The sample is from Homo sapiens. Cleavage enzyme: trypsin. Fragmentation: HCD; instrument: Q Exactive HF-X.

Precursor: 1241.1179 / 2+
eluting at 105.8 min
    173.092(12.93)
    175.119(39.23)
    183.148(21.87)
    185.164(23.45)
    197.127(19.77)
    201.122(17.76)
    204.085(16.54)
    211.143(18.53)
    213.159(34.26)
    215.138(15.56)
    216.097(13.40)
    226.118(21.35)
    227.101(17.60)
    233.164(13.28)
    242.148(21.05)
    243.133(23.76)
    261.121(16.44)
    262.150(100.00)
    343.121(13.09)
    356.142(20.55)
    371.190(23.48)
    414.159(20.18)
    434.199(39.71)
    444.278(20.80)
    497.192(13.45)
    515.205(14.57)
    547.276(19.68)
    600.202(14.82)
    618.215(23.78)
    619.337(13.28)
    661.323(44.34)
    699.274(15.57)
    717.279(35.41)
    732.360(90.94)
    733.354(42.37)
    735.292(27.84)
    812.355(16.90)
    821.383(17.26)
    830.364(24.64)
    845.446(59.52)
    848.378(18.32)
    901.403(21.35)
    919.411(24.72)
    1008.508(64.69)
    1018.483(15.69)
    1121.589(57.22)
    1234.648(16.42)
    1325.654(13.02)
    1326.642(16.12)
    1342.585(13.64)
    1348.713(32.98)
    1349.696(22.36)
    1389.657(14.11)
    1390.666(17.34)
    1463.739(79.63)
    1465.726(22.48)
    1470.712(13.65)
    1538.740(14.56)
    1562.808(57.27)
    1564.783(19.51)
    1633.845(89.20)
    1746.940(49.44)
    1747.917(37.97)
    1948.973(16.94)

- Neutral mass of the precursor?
  Neutral mass: 2480.221 Da; formula: (m/z − 1.00728) × 2.

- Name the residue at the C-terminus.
  R, arginine.

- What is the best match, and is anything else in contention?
  1. DGSTATCVLAVDNILYIANLGDSR 0.99

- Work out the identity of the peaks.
  int(TA) at 173.092, y1 at 175.119, int(VL-CO) at 185.164, int(VL) at 213.159, y2 at 262.150, b4-H2O at 343.121, b5-H2O at 414.159, y4 at 434.199, b6-H2O at 515.205, y5 at 547.276, b7-H2O at 618.215, y6 at 661.323, b8-H2O at 717.279, y7 at 732.360, b8 at 735.292, b9-H2O at 830.364, y8 at 845.446, b9 at 848.378, b10-H2O at 901.403, b10 at 919.411, y9 at 1008.508, b11 at 1018.483, y10 at 1121.589, y12 at 1348.713, y13 at 1463.739, y14 at 1562.808, y15 at 1633.845, y16 at 1746.940